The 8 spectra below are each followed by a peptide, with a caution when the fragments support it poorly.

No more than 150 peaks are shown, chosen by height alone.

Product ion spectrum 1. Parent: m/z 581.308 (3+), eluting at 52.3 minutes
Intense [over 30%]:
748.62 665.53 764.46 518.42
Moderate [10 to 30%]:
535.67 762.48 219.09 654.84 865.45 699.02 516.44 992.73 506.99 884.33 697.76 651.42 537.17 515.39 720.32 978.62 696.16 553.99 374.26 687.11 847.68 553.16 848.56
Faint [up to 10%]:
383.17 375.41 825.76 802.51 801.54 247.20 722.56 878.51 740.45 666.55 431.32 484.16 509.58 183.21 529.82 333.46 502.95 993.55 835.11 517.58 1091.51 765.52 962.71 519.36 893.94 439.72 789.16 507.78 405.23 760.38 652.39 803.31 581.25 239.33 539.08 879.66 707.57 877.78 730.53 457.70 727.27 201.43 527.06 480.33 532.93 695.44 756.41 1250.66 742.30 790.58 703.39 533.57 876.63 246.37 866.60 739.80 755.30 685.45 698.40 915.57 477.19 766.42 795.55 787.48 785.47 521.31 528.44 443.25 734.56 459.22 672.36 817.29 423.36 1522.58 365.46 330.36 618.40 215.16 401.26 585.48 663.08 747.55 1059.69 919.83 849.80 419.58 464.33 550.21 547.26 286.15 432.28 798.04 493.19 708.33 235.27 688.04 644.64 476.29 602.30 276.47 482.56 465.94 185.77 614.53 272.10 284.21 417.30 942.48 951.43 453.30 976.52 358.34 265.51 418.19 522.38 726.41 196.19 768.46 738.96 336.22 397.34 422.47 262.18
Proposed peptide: M[Oxidation]VTSTDVDIVFSK[Carbamidomethyl]VK, probability 0.60; alternatively M[Oxidation]VTSTDVDIVFSKVK[Carbamidomethyl], probability 0.10
These differ only in where the modification sits.
Peak labels (first sequence):
- 246.37: y_2+
- 431.32: y_3+
- 518.42: y_4+
- 665.53: y_5+
- 764.46: y_6+
- 992.73: y_8+
- 654.84: y_11++
- 748.62: y_13++
- 247.20: b_2+
- 651.42: b_6+
- 865.45: b_8+
- 978.62: b_9+
- 417.30: b_4-H2O+
- 432.28: y_3+ 13C
- 519.36: y_4+ 13C
- 652.39: b_6+ 13C
- 666.55: y_5+ 13C
- 765.52: y_6+ 13C
- 866.60: b_8+ 13C
- 993.55: y_8+ 13C

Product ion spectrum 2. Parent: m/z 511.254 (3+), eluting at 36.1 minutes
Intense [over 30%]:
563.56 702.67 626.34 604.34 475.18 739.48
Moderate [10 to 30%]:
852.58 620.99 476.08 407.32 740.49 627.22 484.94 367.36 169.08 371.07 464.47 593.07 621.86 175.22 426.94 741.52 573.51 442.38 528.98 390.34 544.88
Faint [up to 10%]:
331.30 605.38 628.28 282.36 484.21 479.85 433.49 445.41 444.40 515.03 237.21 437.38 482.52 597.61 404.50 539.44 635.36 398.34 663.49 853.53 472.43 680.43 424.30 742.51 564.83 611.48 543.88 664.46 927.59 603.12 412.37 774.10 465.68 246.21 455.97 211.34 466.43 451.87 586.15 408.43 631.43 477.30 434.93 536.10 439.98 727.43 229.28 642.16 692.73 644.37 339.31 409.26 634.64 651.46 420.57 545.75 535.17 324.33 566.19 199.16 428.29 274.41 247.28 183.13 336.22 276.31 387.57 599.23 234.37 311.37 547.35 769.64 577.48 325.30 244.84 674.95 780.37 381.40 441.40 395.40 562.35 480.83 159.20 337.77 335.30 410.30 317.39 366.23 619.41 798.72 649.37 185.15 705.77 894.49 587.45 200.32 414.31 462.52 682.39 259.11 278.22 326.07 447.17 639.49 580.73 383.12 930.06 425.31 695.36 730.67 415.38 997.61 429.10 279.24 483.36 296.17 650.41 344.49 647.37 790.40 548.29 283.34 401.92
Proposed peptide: KYN[Deamidated]PTWHC[Carbamidomethyl]IVGR, probability 0.98
Peak labels:
- 175.22: y_1+
- 331.30: y_3+
- 444.40: y_4+
- 604.34: y_5+
- 927.59: y_7+
- 464.47: y_7++
- 563.56: y_9++
- 620.99: y_10++
- 702.67: y_11++
- 407.32: b_3+
- 544.88: b_8++
- 390.34: b_3-NH3+
- 159.20: immonium W
- 408.43: b_3+ 13C

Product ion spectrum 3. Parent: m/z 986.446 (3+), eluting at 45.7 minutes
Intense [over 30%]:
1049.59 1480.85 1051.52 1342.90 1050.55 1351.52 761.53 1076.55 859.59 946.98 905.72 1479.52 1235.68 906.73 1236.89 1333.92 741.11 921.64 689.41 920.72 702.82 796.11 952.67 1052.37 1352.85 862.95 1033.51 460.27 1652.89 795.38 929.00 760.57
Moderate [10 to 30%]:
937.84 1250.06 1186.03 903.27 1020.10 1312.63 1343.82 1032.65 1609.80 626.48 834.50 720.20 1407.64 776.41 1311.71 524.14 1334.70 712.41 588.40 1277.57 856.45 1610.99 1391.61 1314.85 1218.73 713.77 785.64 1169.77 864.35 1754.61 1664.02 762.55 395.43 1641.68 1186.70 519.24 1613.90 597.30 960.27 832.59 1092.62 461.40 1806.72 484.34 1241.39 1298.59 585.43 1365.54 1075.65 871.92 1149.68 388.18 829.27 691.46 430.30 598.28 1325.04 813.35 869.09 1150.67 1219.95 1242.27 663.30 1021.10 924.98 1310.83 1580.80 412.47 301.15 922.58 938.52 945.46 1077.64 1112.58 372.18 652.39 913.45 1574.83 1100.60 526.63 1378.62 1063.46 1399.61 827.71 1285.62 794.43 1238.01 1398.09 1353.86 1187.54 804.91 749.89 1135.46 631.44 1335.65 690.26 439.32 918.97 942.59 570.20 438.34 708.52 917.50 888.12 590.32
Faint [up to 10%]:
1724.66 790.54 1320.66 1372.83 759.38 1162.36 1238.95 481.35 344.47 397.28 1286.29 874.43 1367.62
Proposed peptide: AVIKNADM[Dioxidation]SEEMQQDSVEC[Carbamidomethyl]ATQALEK, probability 0.70; alternatively AVIKNADMSEEM[Dioxidation]QQDSVEC[Carbamidomethyl]ATQALEK, probability 0.15
These differ only in where the modification sits.
Peak labels (first sequence):
- 460.27: y_4+
- 588.40: y_5+
- 689.41: y_6+
- 760.57: y_7+
- 920.72: y_8+
- 1049.59: y_9+
- 1235.68: y_11+
- 412.47: b_4+
- 597.30: b_6+
- 712.41: b_7+
- 438.34: b_8++
- 1351.52: b_12+
- 1479.52: b_13+
- 905.72: b_16++
- 690.26: y_6+ 13C
- 1050.55: y_9+ 13C

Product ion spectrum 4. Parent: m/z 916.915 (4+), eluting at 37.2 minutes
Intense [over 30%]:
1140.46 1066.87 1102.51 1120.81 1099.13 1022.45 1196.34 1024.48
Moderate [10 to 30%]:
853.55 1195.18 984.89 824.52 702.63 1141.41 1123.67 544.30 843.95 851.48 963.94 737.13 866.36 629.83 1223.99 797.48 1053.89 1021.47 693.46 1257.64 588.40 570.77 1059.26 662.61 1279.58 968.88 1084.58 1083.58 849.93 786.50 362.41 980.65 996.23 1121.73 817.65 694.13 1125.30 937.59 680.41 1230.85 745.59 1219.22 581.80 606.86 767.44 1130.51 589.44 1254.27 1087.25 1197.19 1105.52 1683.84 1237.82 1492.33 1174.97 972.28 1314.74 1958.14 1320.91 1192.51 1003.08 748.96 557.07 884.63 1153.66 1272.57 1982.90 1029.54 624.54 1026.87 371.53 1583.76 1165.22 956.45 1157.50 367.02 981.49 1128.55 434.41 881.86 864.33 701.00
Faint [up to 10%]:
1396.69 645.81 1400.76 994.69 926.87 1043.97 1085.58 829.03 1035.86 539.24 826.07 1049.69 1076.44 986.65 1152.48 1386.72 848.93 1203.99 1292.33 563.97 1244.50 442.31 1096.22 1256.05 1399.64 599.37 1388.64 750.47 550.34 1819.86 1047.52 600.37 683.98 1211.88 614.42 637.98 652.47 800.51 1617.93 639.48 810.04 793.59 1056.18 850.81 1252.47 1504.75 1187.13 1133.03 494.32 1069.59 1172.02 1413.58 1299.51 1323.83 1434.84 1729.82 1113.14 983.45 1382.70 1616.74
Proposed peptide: GLAEGDHGFHVHQFGDNTQGC[Carbamidomethyl]TSAGPHFNPESKK selected as M+1, probability 0.75; alternatively GLAEGDHGFHVHQFGDNTQGC[Carbamidomethyl]TSAGPHFN[Deamidated]PESKK, probability 0.10
Peak labels (first sequence):
- 362.41: y_3+
- 588.40: y_5+
- 986.65: y_8+
- 1083.58: y_9+
- 1616.74: y_15+
- 980.65: y_18++
- 1066.87: y_20++
- 1203.99: y_22++
- 1272.57: y_23++
- 680.41: b_7+
- 884.63: b_9+
- 1021.47: b_10+
- 1120.81: b_11+
- 1257.64: b_12+
- 693.46: b_13++
- 1024.48: b_19++
- 1133.03: b_21++
- 1382.70: y_13-NH3+
- 866.36: b_9-H2O+
- 1102.51: b_11-H2O+
- 652.47: a_7+
- 1504.75: a_14+
- 702.63: y_6+ or b_20+++
- 1140.46: y_10+ or y_21++
- 1121.73: b_11+ 13C
- 1617.93: y_15+ 13C

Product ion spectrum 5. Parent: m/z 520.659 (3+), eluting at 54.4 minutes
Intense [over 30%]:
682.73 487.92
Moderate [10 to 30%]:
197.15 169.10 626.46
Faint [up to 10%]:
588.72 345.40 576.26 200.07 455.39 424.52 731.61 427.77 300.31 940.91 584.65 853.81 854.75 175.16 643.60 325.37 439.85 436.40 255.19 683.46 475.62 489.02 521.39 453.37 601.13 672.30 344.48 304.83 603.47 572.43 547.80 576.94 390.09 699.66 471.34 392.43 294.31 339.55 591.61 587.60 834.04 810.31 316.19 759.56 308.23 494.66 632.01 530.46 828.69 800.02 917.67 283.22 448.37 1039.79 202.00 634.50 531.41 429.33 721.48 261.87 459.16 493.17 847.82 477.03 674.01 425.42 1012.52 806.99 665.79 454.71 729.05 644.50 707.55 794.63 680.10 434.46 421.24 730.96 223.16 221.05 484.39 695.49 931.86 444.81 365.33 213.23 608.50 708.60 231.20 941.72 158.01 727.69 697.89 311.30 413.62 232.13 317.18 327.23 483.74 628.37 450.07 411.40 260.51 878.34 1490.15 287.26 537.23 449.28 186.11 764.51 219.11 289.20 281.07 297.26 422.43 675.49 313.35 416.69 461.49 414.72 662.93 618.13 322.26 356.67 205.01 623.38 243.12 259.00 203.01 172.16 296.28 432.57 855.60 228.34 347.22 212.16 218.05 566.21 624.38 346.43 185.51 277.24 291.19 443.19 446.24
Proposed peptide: VPPVQVSPLIK[Carbamidomethyl]LGR, probability 0.90
Peak labels:
- 175.16: y_1+
- 345.40: y_3+
- 530.46: y_4+
- 643.60: y_5+
- 853.81: y_7+
- 427.77: y_7++
- 940.91: y_8+
- 584.65: y_10++
- 682.73: y_12++
- 455.39: y_12+++
- 487.92: y_13+++
- 197.15: b_2+
- 294.31: b_3+
- 626.46: y_5-NH3+
- 603.47: b_6-NH3+
- 169.10: a_2+
- 644.50: y_5+ 13C
- 941.72: y_8+ 13C

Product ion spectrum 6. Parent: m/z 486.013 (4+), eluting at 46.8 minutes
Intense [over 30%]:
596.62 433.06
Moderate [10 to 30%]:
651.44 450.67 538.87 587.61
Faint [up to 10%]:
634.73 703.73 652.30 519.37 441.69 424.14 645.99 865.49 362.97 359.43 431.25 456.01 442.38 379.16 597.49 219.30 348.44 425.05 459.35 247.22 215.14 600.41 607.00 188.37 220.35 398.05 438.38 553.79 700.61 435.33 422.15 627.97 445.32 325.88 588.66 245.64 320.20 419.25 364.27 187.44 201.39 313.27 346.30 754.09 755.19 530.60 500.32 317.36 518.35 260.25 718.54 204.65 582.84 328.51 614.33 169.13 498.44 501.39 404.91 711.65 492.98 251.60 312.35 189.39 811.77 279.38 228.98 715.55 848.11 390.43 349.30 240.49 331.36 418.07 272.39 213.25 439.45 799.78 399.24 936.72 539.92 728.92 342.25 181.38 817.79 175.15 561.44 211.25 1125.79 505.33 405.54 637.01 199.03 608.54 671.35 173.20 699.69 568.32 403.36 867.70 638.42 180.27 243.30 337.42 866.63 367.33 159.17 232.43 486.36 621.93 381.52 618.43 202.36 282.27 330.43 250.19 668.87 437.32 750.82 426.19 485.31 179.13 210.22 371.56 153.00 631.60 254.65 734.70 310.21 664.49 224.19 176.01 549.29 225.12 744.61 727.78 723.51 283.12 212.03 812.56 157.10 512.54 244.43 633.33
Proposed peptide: M[Oxidation]VTSTDVDIVFSK[Carbamidomethyl]VKAK, probability 0.65; alternatively M[Oxidation]VTSTDVDIVFSKVK[Carbamidomethyl]AK, probability 0.05
These differ only in where the modification sits.
Peak labels (first sequence):
- 346.30: y_3+
- 445.32: y_4+
- 538.87: y_9++
- 596.62: y_10++
- 645.99: y_11++
- 703.73: y_12++
- 754.09: y_13++
- 247.22: b_2+
- 435.33: b_4+
- 651.44: b_6+
- 865.49: b_8+
- 587.61: y_10-H2O++
- 518.35: b_5-H2O+
- 219.30: a_2+
- 433.06: y_7++ or b_8++
- 652.30: b_6+ 13C
- 866.63: b_8+ 13C

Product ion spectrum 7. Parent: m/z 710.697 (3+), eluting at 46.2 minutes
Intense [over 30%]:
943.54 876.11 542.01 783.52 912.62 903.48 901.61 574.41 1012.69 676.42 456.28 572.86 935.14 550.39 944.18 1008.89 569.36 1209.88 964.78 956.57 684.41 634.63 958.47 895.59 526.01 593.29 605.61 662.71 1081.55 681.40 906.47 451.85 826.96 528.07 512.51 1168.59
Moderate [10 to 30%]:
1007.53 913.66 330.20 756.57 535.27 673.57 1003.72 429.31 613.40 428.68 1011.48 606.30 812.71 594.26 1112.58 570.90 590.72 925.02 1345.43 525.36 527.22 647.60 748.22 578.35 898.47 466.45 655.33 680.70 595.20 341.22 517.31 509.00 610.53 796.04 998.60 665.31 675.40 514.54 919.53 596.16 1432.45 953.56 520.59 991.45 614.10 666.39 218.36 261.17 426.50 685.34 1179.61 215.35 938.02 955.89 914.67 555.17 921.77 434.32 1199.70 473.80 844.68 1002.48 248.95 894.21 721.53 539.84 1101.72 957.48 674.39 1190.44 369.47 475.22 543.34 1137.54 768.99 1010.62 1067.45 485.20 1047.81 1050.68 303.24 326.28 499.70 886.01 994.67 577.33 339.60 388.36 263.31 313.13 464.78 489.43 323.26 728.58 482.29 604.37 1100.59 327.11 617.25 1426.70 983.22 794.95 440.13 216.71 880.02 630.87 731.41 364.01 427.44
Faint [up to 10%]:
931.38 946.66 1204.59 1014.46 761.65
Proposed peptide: EIFDSRGNPTVEVDLHTAK selected as M+2, probability 0.99
Peak labels:
- 218.36: y_2+
- 456.28: y_4+
- 569.36: y_5+
- 684.41: y_6+
- 783.52: y_7+
- 912.62: y_8+
- 1112.58: y_10+
- 605.61: y_11++
- 662.71: y_12++
- 768.99: y_14++
- 812.71: y_15++
- 542.01: y_15+++
- 943.54: y_17++
- 919.53: b_8+
- 509.00: b_9++
- 673.57: b_12++
- 731.41: b_6-NH3+
- 685.34: y_6+ 13C
- 913.66: y_8+ 13C

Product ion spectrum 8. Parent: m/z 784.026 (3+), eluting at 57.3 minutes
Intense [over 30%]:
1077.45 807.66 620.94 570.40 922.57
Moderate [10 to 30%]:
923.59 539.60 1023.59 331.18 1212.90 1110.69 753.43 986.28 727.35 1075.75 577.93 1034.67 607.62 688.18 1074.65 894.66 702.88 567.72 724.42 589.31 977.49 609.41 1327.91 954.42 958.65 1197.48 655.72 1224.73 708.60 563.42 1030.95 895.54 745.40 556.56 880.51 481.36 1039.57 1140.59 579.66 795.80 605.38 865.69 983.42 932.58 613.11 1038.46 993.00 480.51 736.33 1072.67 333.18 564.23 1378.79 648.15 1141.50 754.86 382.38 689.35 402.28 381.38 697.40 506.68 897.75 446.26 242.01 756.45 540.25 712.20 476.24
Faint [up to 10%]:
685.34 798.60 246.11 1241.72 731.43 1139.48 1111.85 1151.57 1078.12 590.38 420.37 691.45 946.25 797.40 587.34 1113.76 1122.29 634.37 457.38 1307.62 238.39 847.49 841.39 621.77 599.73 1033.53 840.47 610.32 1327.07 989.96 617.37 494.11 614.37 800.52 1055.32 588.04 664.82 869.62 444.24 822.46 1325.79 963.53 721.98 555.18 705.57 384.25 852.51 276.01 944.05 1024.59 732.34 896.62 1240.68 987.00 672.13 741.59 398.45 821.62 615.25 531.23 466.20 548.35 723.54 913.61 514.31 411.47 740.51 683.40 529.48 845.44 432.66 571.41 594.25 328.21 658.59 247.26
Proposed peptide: DC[Carbamidomethyl]GIM[Dioxidation]DGKMVTSTDVDIVFSK, probability 0.65; alternatively DC[Carbamidomethyl]GIMDGKM[Dioxidation]VTSTDVDIVFSK, probability 0.20
These differ only in where the modification sits.
Peak labels (first sequence):
- 381.38: y_3+
- 480.51: y_4+
- 708.60: y_6+
- 807.66: y_7+
- 922.57: y_8+
- 1023.59: y_9+
- 1110.69: y_10+
- 333.18: b_3+
- 446.26: b_4+
- 724.42: b_6+
- 1139.48: b_10+
- 570.40: b_10++
- 1240.68: b_11+
- 620.94: b_11++
- 691.45: y_6-NH3+
- 1024.59: y_9+ 13C
- 1111.85: y_10+ 13C

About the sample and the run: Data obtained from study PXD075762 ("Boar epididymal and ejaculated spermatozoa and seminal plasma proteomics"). organism=Sus scrofa domesticus. The protein sample was treated with trypsin for digestion. Mass spectrometer LTQ Orbitrap Velos, fragmentation CID. Expect fragment mass errors of up to 0.5 m/z.